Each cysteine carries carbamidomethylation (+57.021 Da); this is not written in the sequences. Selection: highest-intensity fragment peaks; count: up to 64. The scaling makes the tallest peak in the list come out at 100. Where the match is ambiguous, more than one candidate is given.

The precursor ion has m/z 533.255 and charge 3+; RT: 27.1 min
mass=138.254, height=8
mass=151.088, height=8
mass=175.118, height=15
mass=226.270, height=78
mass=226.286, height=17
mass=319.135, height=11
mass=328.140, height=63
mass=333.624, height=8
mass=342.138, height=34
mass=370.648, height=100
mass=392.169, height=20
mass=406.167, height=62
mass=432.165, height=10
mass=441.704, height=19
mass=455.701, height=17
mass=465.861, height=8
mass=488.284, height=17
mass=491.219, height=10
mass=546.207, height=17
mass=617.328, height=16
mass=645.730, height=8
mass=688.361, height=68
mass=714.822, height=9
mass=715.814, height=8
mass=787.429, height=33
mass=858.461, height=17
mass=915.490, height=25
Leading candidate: CRDNHGAVAEEALR, probability 99%
Molecular formula: C63H104N24O23S
Calculated mass: 1596.7427 Da
Intensity explained: 64%
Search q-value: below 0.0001
Source protein: Uncharacterized protein (CHLRE_09g388200v5, A8IZK3)
Organism: Chlamydomonas reinhardtii
Ion assignments:
mass=138.254, height=8 = n/a
mass=151.088, height=8 = n/a
mass=175.118, height=15 = y1
mass=226.270, height=78 = n/a
mass=226.286, height=17 = n/a
mass=319.135, height=11 = n/a
mass=328.140, height=63 = n/a
mass=333.624, height=8 = b5-NH3^2
mass=342.138, height=34 = b5^2
mass=370.648, height=100 = b6^2
mass=392.169, height=20 = n/a
mass=406.167, height=62 = b7^2
mass=432.165, height=10 = b3
mass=441.704, height=19 = n/a
mass=455.701, height=17 = b8^2
mass=465.861, height=8 = n/a
mass=488.284, height=17 = y4
mass=491.219, height=10 = b9^2
mass=546.207, height=17 = b4
mass=617.328, height=16 = y5
mass=645.730, height=8 = n/a
mass=688.361, height=68 = y6
mass=714.822, height=9 = n/a
mass=715.814, height=8 = n/a
mass=787.429, height=33 = y7
mass=858.461, height=17 = y8
mass=915.490, height=25 = y9

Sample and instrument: Species listed for the study: Synechocystis sp. PCC 6803 and Chlamydomonas reinhardtii. Sample conditions: extract: co-immunoprecipitation eluate, in-gel trypsin digest. Peptides were generated by digestion with trypsin. Note that fragmentation was by HCD.